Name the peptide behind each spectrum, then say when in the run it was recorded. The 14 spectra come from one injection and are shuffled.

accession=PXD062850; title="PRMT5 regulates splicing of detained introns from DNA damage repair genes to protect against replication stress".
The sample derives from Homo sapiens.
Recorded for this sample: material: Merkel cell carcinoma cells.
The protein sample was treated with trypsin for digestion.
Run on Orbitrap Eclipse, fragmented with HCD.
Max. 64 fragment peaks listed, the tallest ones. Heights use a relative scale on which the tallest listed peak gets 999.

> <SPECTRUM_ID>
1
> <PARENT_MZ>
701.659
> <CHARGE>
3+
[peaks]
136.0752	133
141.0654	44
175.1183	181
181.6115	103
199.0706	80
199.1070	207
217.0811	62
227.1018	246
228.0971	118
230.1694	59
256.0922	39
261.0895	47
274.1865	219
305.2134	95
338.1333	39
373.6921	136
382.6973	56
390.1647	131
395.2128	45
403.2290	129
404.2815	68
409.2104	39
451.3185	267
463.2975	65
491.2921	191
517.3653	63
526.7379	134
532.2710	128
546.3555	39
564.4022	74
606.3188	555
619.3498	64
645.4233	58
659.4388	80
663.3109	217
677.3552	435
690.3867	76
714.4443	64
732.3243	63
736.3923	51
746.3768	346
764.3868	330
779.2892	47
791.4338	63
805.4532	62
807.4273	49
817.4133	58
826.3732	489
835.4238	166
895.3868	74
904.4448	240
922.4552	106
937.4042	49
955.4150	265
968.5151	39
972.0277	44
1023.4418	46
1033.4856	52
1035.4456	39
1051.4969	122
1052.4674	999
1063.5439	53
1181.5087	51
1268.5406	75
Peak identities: {"175.1183": "y1", "274.1865": "y2", "403.2290": "y3", "532.2710": "y4", "663.3109": "y5", "826.3732": "y6", "955.4150": "y7", "1052.4674": "y8", "526.7379": "y8(2+)", "1181.5087": "y9", "1268.5406": "y10", "491.2921": "b1", "606.3188": "b2", "677.3552": "b3", "764.3868": "b4", "835.4238": "b5", "922.4552": "b6", "1051.4969": "b7", "937.4042": "y7-H2O", "1035.4456": "y8-NH3", "746.3768": "b4-H2O", "817.4133": "b5-H2O", "904.4448": "b6-H2O", "1033.4856": "b7-H2O", "463.2975": "a1", "736.3923": "a4", "807.4273": "a5", "199.0706": "int. SE-H2O", "199.1070": "int. EP-CO", "217.0811": "int. SE", "227.1018": "int. EP", "261.0895": "int. ME", "390.1647": "int. PEY", "779.2892": "int. PEYMEE", "136.0752": "imm(Y)", "305.2134": "whole tag"}
Proposed peptides:
1. [TMTpro]-WDASASEPEYMEEVR, 0.99
Elution time: 30.3 minutes

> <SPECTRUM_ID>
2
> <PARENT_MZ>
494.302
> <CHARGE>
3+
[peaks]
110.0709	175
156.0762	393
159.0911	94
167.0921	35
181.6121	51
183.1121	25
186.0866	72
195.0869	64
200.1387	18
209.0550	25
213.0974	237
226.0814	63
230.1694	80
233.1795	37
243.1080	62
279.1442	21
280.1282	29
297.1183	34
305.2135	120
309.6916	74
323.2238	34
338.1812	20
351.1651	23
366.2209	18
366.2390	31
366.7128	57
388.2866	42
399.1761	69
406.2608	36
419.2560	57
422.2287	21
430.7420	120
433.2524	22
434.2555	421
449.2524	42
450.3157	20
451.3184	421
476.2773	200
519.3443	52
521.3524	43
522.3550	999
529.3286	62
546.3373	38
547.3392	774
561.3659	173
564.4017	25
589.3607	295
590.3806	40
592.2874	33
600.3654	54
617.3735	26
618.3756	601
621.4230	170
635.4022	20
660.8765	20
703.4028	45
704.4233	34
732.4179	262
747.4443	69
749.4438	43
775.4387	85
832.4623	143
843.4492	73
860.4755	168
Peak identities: {"451.3184": "y1", "522.3550": "y2", "621.4230": "y3", "434.2555": "b1", "547.3392": "b2", "618.3756": "b3", "732.4179": "b4", "860.4755": "b5", "529.3286": "b2-H2O", "600.3654": "b3-H2O", "843.4492": "b5-NH3", "406.2608": "a1", "519.3443": "a2", "590.3806": "a3", "704.4233": "a4", "186.0866": "int. AN", "243.1080": "int. NQ", "305.2135": "whole tag"}
Proposed peptides:
1. [TMTpro]-ELANQVAK[TMTpro], 0.99
Elution time: 12.5 minutes

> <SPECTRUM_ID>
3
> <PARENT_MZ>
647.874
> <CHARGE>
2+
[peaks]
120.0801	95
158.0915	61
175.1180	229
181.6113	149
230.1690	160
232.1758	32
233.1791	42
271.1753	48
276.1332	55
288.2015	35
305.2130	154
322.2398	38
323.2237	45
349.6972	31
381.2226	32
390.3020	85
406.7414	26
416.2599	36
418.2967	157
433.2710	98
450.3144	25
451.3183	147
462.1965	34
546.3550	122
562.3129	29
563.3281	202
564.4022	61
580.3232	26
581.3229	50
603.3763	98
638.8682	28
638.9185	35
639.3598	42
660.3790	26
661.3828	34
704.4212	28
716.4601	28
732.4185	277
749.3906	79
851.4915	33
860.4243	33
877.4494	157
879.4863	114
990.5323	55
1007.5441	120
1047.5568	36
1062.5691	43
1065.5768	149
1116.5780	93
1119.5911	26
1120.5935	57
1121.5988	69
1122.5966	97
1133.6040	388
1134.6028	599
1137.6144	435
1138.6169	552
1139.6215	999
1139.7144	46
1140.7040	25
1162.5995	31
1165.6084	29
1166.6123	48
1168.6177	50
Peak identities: {"175.1180": "y1", "288.2015": "y2", "416.2599": "y3", "563.3281": "y4", "749.3906": "y6", "877.4494": "y7", "418.2967": "b1", "546.3550": "b2", "603.3763": "b3", "732.4185": "b4", "879.4863": "b5", "1007.5441": "b6", "158.0915": "y1-NH3", "271.1753": "y2-NH3", "860.4243": "y7-NH3", "390.3020": "a1", "704.4212": "a4", "851.4915": "a5", "638.8682": "prec-H2O(2+)", "639.3598": "prec-NH3(2+)", "462.1965": "int. QGEF", "120.0801": "imm(F)", "305.2130": "whole tag"}
Proposed peptides:
1. [TMTpro]-LQGEFQLR, 0.99
Elution time: 26.9 minutes

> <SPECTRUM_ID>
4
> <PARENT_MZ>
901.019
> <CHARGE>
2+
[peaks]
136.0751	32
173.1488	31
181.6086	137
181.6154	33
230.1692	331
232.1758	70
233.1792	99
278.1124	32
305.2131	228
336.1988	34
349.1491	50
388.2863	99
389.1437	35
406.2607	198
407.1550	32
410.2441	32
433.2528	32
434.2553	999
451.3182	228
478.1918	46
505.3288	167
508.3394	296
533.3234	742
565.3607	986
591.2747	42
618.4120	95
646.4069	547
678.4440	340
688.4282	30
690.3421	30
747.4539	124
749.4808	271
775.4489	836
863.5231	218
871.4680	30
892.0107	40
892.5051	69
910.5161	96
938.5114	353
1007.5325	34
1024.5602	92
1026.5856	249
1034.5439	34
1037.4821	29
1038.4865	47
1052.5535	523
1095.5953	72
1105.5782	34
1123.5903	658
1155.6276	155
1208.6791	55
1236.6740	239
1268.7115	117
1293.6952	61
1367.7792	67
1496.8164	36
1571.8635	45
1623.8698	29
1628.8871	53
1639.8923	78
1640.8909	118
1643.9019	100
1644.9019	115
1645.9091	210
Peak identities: {"451.3182": "y1", "508.3394": "y2", "565.3607": "y3", "678.4440": "y4", "749.4808": "y5", "863.5231": "y6", "1026.5856": "y7", "1155.6276": "y8", "1268.7115": "y9", "1367.7792": "y10", "434.2553": "b1", "533.3234": "b2", "646.4069": "b3", "775.4489": "b4", "938.5114": "b5", "1052.5535": "b6", "1123.5903": "b7", "1236.6740": "b8", "1293.6952": "b9", "1034.5439": "b6-H2O", "1105.5782": "b7-H2O", "406.2607": "a1", "505.3288": "a2", "618.4120": "a3", "747.4539": "a4", "910.5161": "a5", "1024.5602": "a6", "1095.5953": "a7", "1208.6791": "a8", "892.0107": "prec-H2O(2+)", "892.5051": "prec-NH3(2+)", "278.1124": "int. YN", "349.1491": "int. YNA", "389.1437": "int. EYN-H2O", "407.1550": "int. EYN", "478.1918": "int. EYNA", "136.0751": "imm(Y)", "305.2131": "whole tag"}
Proposed peptides:
1. [TMTpro]-EVLEYNAIGGK[TMTpro], 0.99
Elution time: 31.7 minutes

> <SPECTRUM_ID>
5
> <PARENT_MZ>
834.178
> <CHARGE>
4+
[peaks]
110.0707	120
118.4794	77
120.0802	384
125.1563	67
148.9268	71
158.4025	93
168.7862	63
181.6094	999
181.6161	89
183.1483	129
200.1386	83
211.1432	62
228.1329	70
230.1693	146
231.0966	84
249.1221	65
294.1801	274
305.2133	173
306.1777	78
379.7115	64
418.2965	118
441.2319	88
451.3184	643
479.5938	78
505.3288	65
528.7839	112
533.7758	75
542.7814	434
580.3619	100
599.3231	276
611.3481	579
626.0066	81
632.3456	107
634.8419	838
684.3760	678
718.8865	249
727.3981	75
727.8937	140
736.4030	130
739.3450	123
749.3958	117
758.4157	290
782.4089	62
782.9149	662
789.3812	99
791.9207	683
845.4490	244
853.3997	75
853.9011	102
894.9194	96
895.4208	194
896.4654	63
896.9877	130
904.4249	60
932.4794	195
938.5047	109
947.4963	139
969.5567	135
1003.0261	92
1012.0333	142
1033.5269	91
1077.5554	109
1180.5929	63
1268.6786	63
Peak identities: {"451.3184": "y1", "611.3481": "y2", "306.1777": "y2(2+)", "758.4157": "y3", "379.7115": "y3(2+)", "845.4490": "y4", "932.4794": "y5", "1033.5269": "y6", "1180.5929": "y7", "418.2965": "b1", "505.3288": "b2", "947.4963": "b6", "542.7814": "b7(2+)", "599.3231": "b8(2+)", "1268.6786": "b9", "634.8419": "b9(2+)", "684.3760": "b10(2+)", "727.8937": "b11(2+)", "791.9207": "b12(2+)", "896.9877": "b14(2+)", "1012.0333": "b16(2+)", "1077.5554": "b17(2+)", "533.7758": "b7-H2O(2+)", "718.8865": "b11-H2O(2+)", "782.9149": "b12-H2O(2+)", "938.5047": "b15-H2O(2+)", "1003.0261": "b16-H2O(2+)", "183.1483": "int. PL-CO", "211.1432": "int. PL", "231.0966": "int. TE", "249.1221": "int. FT", "441.2319": "int. PLTE", "110.0707": "imm(H)", "120.0802": "imm(F)", "305.2133": "whole tag"}
Proposed peptides:
1. [TMTpro]-ISPEDTHLAVSQPLTEMFTSSFC[Carbamidomethyl]K[TMTpro], 0.99
Elution time: 82.2 minutes

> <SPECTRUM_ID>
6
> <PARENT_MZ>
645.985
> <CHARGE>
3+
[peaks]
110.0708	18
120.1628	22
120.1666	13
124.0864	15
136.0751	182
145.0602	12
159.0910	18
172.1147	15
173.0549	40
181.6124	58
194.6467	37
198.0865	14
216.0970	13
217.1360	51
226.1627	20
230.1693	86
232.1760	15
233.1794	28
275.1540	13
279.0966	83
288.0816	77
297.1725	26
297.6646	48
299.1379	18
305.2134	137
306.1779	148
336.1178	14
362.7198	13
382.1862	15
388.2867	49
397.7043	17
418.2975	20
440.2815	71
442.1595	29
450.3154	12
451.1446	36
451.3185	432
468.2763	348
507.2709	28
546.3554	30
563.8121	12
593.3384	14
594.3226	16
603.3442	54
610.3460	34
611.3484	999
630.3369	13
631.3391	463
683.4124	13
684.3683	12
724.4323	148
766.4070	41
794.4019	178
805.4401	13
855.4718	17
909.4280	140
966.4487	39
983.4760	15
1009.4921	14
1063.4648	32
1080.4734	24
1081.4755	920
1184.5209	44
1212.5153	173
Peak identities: {"451.3185": "y1", "226.1627": "y1(2+)", "611.3484": "y2", "306.1779": "y2(2+)", "724.4323": "y3", "362.7198": "y3(2+)", "855.4718": "y4", "468.2763": "b1", "631.3391": "b2", "794.4019": "b3", "909.4280": "b4", "966.4487": "b5", "1081.4755": "b6", "1212.5153": "b7", "593.3384": "y2-H2O", "594.3226": "y2-NH3", "297.6646": "y2-NH3(2+)", "1063.4648": "b6-H2O", "440.2815": "a1", "603.3442": "a2", "766.4070": "a3", "1184.5209": "a7", "145.0602": "int. DG-CO", "173.0549": "int. DG", "279.0966": "int. YD", "288.0816": "int. DGD", "336.1178": "int. YDG", "442.1595": "int. YYD", "451.1446": "int. YDGD", "136.0751": "imm(Y)", "305.2134": "whole tag"}
Proposed peptides:
1. [TMTpro]-YYYDGDMIC[Carbamidomethyl]K[TMTpro], 0.99
Elution time: 29.5 minutes

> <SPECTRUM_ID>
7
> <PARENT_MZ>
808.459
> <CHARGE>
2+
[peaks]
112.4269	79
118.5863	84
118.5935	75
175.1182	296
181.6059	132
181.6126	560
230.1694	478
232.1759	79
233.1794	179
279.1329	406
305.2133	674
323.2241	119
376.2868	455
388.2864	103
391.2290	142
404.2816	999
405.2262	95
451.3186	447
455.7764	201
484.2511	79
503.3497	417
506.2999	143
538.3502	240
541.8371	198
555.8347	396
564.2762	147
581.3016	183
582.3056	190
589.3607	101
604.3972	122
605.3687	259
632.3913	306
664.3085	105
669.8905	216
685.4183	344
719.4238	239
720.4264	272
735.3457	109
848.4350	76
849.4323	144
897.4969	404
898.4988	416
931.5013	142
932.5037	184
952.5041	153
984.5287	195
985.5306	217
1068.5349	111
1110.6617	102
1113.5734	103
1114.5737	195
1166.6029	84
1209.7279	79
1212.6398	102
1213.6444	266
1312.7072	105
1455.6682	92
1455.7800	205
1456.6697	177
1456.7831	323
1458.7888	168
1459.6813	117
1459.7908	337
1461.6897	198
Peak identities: {"451.3186": "y1", "538.3502": "y2", "685.4183": "y3", "897.4969": "y5", "984.5287": "y6", "1113.5734": "y7", "1212.6398": "y8", "404.2816": "b1", "503.3497": "b2", "632.3913": "b3", "719.4238": "b4", "931.5013": "b6", "484.2511": "y6-NH3(2+)", "376.2868": "a1", "604.3972": "a3", "305.2133": "whole tag", "898.4988": "y5 M+1", "985.5306": "y6 M+1"}
Proposed peptides:
1. [TMTpro]-VVESPDFSK[TMTpro], 0.99
Probable second peptide in the scan: [TMTpro]-EDDALWPPPDR, charge 2, m/z 807.91; its peaks: y1 175.1182, y5 581.3016, b3 664.3085, b4 735.3457, b5 848.4350
Elution time: 23.6 minutes

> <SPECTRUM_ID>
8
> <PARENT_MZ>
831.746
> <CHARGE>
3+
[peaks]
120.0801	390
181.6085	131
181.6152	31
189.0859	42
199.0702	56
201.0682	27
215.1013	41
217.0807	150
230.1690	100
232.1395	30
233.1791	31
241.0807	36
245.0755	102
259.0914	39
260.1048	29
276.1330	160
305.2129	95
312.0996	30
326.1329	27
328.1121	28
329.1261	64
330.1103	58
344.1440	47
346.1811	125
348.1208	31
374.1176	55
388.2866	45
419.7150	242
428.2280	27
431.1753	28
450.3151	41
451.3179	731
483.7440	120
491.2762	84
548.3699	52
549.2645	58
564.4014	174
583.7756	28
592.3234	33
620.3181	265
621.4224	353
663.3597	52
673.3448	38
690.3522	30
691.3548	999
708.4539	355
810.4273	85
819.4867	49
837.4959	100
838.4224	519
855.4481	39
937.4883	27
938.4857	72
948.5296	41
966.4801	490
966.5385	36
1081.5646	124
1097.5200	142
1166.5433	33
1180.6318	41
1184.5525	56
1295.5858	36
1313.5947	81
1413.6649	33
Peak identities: {"451.3179": "y1", "564.4014": "y2", "621.4224": "y3", "708.4539": "y4", "837.4959": "y5", "966.5385": "y6", "1081.5646": "y7", "1180.6318": "y8", "491.2762": "b2", "620.3181": "b3", "691.3548": "b4", "838.4224": "b5", "966.4801": "b6", "1097.5200": "b7", "1184.5525": "b8", "1313.5947": "b9", "819.4867": "y5-H2O", "948.5296": "y6-H2O", "673.3448": "b4-H2O", "1166.5433": "b8-H2O", "1295.5858": "b9-H2O", "592.3234": "a3", "663.3597": "a4", "810.4273": "a5", "938.4857": "a6", "189.0859": "int. SE-CO", "199.0702": "int. SE-H2O", "215.1013": "int. VD", "217.0807": "int. SE", "241.0807": "int. EE-H2O", "245.0755": "int. DE", "259.0914": "int. EE", "260.1048": "int. QM", "276.1330": "int. FQ", "326.1329": "int. EVD-H2O", "330.1103": "int. MSE-H2O", "344.1440": "int. EVD", "348.1208": "int. MSE", "374.1176": "int. DEE", "431.1753": "int. SEVD", "120.0801": "imm(F)", "305.2129": "whole tag"}
Proposed peptides:
1. [TMTpro]-GEEAFQMSEVDEESGLK[TMTpro], 0.99
Elution time: 37.5 minutes

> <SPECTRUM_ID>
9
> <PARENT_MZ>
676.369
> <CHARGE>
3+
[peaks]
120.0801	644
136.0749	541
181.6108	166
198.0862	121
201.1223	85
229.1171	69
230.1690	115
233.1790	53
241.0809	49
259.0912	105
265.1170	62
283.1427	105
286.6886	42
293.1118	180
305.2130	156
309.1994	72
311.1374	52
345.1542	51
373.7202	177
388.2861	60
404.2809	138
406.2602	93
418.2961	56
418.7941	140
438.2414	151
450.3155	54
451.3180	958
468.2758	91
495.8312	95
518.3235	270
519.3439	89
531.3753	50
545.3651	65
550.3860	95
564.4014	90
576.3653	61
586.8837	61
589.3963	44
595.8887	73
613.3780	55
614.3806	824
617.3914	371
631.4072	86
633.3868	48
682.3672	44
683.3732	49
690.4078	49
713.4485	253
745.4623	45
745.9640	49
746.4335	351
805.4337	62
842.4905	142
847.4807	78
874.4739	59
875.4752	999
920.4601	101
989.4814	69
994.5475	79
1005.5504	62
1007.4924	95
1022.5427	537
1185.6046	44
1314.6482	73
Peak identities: {"451.3180": "y1", "614.3806": "y2", "713.4485": "y3", "842.4905": "y4", "1005.5504": "y5", "404.2809": "b1", "518.3235": "b2", "617.3914": "b3", "746.4335": "b4", "875.4752": "b5", "1022.5427": "b6", "1185.6046": "b7", "1314.6482": "b8", "589.3963": "a3", "847.4807": "a5", "994.5475": "a6", "201.1223": "int. VE-CO", "229.1171": "int. VE", "241.0809": "int. EE-H2O", "259.0912": "int. EE", "265.1170": "int. YE-CO", "283.1427": "int. FY-CO", "293.1118": "int. YE", "311.1374": "int. FY", "120.0801": "imm(F)", "136.0749": "imm(Y)", "305.2130": "whole tag"}
Proposed peptides:
1. [TMTpro]-VNVEEFYEVYK[TMTpro], 0.99
Elution time: 58.0 minutes

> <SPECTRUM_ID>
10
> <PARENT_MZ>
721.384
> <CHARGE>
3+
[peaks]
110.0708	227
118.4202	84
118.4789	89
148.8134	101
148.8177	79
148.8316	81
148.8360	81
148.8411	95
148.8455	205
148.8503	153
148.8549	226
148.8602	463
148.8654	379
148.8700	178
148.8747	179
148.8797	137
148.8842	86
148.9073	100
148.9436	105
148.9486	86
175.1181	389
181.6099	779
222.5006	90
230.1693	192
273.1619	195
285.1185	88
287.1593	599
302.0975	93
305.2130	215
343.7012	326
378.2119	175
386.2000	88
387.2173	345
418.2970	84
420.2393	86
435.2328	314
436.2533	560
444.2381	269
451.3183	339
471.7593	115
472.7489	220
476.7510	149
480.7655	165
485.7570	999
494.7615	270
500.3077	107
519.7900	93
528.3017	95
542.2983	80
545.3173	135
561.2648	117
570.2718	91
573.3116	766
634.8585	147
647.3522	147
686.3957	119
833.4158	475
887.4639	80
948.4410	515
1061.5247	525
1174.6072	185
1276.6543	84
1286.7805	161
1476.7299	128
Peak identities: {"175.1181": "y1", "647.3522": "y5", "833.4158": "y7", "948.4410": "y8", "1061.5247": "y9", "1174.6072": "y10", "1476.7299": "y13", "436.2533": "b1", "573.3116": "b2", "287.1593": "b2(2+)", "686.3957": "b3", "343.7012": "b3(2+)", "387.2173": "b4(2+)", "887.4639": "b5", "444.2381": "b5(2+)", "494.7615": "b6(2+)", "386.2000": "y3-NH3", "378.2119": "b4-H2O(2+)", "435.2328": "b5-H2O(2+)", "485.7570": "b6-H2O(2+)", "542.2983": "b7-H2O(2+)", "545.3173": "a2", "302.0975": "int. DGE", "110.0708": "imm(H)", "305.2130": "whole tag"}
Proposed peptides:
1. [TMTpro]-MHLSNTLLDGEMIIDR, 0.90
Elution time: 57.5 minutes

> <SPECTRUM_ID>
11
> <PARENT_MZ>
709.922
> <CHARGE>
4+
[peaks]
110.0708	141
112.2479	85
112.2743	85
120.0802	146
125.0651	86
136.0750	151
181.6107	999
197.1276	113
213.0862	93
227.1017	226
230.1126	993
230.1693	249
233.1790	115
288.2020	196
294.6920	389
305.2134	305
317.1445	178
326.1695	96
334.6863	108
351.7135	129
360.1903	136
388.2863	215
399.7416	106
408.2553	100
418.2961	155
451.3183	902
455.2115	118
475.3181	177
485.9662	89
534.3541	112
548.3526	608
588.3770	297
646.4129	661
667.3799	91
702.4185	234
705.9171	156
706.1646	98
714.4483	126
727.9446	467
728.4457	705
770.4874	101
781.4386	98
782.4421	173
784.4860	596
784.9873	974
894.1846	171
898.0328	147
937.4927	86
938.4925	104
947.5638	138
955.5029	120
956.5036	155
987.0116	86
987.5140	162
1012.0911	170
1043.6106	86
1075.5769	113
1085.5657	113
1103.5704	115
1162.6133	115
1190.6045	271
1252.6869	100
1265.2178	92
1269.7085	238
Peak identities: {"451.3183": "y1", "588.3770": "y2", "294.6920": "y2(2+)", "702.4185": "y3", "351.7135": "y3(2+)", "408.2553": "y4(2+)", "1043.6106": "y6", "1269.7085": "y8", "475.3181": "b2", "548.3526": "b5(2+)", "646.4129": "b7(2+)", "727.9446": "b8(2+)", "784.4860": "b9(2+)", "399.7416": "y4-NH3(2+)", "1252.6869": "y8-NH3", "534.3541": "a3", "326.1695": "int. PEV", "360.1903": "int. PVY", "455.2115": "int. PEVE", "110.0708": "imm(H)", "136.0750": "imm(Y)", "305.2134": "whole tag", "728.4457": "b8(2+) M+1", "784.9873": "b9(2+) M+1"}
Proposed peptides:
1. [TMTpro]-GISTK[TMTpro]PVYIPEVELNHK[TMTpro], 0.98
Elution time: 44.9 minutes

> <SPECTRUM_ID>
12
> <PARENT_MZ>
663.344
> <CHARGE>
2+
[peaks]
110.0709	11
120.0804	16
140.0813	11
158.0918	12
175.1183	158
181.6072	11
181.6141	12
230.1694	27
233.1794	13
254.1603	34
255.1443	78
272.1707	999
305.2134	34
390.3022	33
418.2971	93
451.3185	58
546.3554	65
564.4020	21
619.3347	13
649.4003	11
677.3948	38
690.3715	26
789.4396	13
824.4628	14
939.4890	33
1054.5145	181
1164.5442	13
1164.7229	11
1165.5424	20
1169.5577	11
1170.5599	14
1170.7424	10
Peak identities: {"175.1183": "y1", "272.1707": "y2", "418.2971": "b1", "546.3554": "b2", "677.3948": "b3", "824.4628": "b4", "939.4890": "b5", "1054.5145": "b6", "158.0918": "y1-NH3", "254.1603": "y2-H2O", "255.1443": "y2-NH3", "390.3022": "a1", "649.4003": "a3", "120.0804": "imm(F)", "305.2134": "whole tag"}
Proposed peptides:
1. [TMTpro]-LQMFDDPR, 0.99
Elution time: 29.9 minutes

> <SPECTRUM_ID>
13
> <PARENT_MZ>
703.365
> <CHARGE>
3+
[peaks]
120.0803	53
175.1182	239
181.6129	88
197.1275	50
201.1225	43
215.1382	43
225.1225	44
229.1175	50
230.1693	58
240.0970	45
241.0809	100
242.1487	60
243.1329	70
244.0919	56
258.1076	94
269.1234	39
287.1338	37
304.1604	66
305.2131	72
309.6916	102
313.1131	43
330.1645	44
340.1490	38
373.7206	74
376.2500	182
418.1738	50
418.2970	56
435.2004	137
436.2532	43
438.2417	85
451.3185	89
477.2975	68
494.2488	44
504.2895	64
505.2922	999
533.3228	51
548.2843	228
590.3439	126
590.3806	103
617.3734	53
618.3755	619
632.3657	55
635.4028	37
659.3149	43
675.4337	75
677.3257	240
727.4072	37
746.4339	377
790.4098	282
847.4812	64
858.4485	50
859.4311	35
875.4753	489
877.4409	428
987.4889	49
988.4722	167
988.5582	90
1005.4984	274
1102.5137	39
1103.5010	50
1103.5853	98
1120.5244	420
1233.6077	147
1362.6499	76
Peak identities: {"175.1182": "y1", "304.1604": "y2", "435.2004": "y3", "548.2843": "y4", "677.3257": "y5", "790.4098": "y6", "877.4409": "y7", "1005.4984": "y8", "1120.5244": "y9", "1233.6077": "y10", "1362.6499": "y11", "376.2500": "b1", "505.2922": "b2", "618.3755": "b3", "746.4339": "b4", "875.4753": "b5", "988.5582": "b6", "1103.5853": "b7", "287.1338": "y2-NH3", "418.1738": "y3-NH3", "659.3149": "y5-H2O", "330.1645": "y5-H2O(2+)", "859.4311": "y7-H2O", "987.4889": "y8-H2O", "988.4722": "y8-NH3", "494.2488": "y8-H2O(2+)", "1102.5137": "y9-H2O", "1103.5010": "y9-NH3", "858.4485": "b5-NH3", "477.2975": "a2", "590.3806": "a3", "847.4812": "a5", "201.1225": "int. SL", "215.1382": "int. EI-CO", "225.1225": "int. EI-H2O", "229.1175": "int. LD", "240.0970": "int. QE-H2O", "242.1487": "int. IQ", "243.1329": "int. EI", "244.0919": "int. DQ", "258.1076": "int. QE", "305.2131": "whole tag"}
Proposed peptides:
1. [TMTpro]-AEIQELDQSLELMER, 0.99
Elution time: 69.3 minutes

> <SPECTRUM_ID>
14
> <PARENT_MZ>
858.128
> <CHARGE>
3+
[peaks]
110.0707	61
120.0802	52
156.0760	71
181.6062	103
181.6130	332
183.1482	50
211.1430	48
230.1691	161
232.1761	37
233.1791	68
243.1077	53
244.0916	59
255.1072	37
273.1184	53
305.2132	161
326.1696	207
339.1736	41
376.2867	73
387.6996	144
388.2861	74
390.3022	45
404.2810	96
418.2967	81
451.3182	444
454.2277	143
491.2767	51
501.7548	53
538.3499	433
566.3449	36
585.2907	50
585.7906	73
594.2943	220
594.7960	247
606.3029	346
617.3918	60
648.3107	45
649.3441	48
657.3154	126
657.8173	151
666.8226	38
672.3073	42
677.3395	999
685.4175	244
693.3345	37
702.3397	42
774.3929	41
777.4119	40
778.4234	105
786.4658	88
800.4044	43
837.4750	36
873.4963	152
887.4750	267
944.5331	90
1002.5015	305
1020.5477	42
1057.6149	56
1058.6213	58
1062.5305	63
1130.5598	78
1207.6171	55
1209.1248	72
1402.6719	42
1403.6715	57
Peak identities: {"451.3182": "y1", "538.3499": "y2", "685.4175": "y3", "786.4658": "y4", "873.4963": "y5", "944.5331": "y6", "1057.6149": "y7", "491.2767": "b2", "606.3029": "b3", "677.3395": "b4", "774.3929": "b5", "887.4750": "b6", "1002.5015": "b7", "1130.5598": "b8", "1402.6719": "b12", "649.3441": "a4", "183.1482": "int. PL-CO", "211.1430": "int. PL", "244.0916": "int. DQ", "255.1072": "int. QGS-H2O", "273.1184": "int. QGS", "326.1696": "int. PLD", "454.2277": "int. PLDQ", "120.0802": "imm(F)", "305.2132": "whole tag", "1058.6213": "y7 M+1", "1403.6715": "b12 M+1"}
Proposed peptides:
1. [TMTpro]-GEDAPLDQGSGAILASTFSK[TMTpro], 0.99
Elution time: 55.5 minutes